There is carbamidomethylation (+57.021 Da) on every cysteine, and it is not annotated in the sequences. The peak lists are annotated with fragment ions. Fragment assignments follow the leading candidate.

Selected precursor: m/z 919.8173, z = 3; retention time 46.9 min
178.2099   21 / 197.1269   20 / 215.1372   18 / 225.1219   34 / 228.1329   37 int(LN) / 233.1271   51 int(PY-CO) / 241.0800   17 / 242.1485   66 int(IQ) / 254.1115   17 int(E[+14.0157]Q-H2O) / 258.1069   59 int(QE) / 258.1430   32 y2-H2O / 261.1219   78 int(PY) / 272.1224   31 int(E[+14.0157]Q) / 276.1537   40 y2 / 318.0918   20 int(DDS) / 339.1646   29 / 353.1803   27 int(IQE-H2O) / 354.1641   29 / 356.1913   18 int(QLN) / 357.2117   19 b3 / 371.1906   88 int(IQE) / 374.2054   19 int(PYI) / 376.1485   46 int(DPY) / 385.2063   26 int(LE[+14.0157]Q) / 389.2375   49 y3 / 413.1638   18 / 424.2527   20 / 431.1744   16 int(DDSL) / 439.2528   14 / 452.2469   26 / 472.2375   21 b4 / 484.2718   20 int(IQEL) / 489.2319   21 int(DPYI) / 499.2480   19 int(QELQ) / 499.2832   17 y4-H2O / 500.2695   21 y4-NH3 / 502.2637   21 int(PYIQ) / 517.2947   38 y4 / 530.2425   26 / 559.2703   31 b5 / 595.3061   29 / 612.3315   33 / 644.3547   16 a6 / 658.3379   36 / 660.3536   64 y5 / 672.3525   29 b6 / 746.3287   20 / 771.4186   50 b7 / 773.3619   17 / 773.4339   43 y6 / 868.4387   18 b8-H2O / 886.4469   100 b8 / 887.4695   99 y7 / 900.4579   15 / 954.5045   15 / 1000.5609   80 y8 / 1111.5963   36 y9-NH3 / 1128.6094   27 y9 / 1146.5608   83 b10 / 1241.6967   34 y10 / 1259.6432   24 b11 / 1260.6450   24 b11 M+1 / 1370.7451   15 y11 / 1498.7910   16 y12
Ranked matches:
1. IKDDSLVDPYIQELQLNLE[+14.0157]QIEK (strong, 90%)
Modifications: methylation on E19 | Molecular formula: C123H201N29O42 | Calculated monoisotopic mass: 2756.4484 Da | Precursor mass error: -6.6 ppm | Source protein: Glutamine--fructose-6-phosphate aminotransferase [isomerizing] (glmS, A5FLQ7) | Location: 230-252 | Residues the ladder does not order: I1-D3, P9-Y10, E22-K23

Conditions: Taxon: Flavobacterium johnsoniae UW101. Sample details: strain: UW101; material: soluble fraction; extract: SDS-PAGE gel bands, trypsin digest. Digestion of the proteins employed trypsin. The spectra were recorded on Orbitrap Fusion Lumos.